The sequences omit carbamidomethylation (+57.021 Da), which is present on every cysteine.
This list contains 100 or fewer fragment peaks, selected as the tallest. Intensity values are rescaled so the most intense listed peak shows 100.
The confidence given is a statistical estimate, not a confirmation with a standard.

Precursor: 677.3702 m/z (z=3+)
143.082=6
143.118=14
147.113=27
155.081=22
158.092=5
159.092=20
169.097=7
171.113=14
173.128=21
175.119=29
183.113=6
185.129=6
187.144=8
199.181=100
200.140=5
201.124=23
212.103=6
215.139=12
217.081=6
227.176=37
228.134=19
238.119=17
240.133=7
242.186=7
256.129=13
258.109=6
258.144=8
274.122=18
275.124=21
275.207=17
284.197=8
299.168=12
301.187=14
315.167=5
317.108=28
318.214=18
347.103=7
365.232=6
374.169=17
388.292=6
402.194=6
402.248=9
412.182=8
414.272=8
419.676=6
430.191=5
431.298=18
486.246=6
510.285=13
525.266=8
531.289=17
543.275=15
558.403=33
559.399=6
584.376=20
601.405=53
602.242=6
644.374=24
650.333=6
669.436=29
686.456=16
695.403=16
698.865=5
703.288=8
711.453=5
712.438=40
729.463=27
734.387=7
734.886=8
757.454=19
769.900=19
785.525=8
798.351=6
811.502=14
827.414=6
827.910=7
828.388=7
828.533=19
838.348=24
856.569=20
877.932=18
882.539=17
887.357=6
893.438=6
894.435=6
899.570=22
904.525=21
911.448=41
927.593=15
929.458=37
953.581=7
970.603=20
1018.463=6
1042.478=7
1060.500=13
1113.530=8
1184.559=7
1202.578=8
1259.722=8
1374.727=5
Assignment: LLSGGDLGDTMAAVQGLLK[Carbamyl]K
Assignment confidence: 0.90
Could also be: none
PTMs: carbamylation on K19; Chemical formula: C87H152N24O29S; Monoisotopic mass: 2029.0878 Da; Precursor mass error: +0.5 ppm; Backbone bonds with an ion: 11 of 19; Protein match: SH3 domain-containing protein (DPMN_194384, A0A9D3XYY4); Position in protein: 1543-1562; Measured neutral mass: 2029.089 Da
Fragment matches: 143.082 internal-AA; 143.118 internal-LG-CO; 147.113 y1; 171.113 internal-LG; 173.128 internal-LS-CO; 183.113 internal-LS-H2O; 199.181 a2; 200.140 internal-VQ-CO; 201.124 internal-LS; 217.081 internal-DT; 227.176 b2; 228.134 internal-VQ; 240.133 internal-LSG-H2O; 258.144 internal-LSG; 274.122 internal-MAA; 284.197 internal-GLL; 301.187 y2-NH3; 315.167 internal-LSGG; 317.108 internal-SGGD; 318.214 y2; 365.232 y6^2; 414.272 y3-NH3; 431.298 y3; 525.266 b6-H2O; 543.275 b6; 584.376 y5-NH3; 601.405 y5; 712.438 y6-NH3; 729.463 y6; 811.502 y7-NH3; 828.533 y7; 882.539 y8-NH3; 899.570 y8; 911.448 b10-H2O; 929.458 b10; 953.581 y9-NH3; 970.603 y9; 1042.478 b11-H2O; 1060.500 b11; 1113.530 b12-H2O; 1184.559 b13-H2O; 1202.578 b13

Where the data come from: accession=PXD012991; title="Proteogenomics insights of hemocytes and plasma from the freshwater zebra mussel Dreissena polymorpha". Sample from Dreissena polymorpha. Cleaved with trypsin. Note that the instrument was Q Exactive.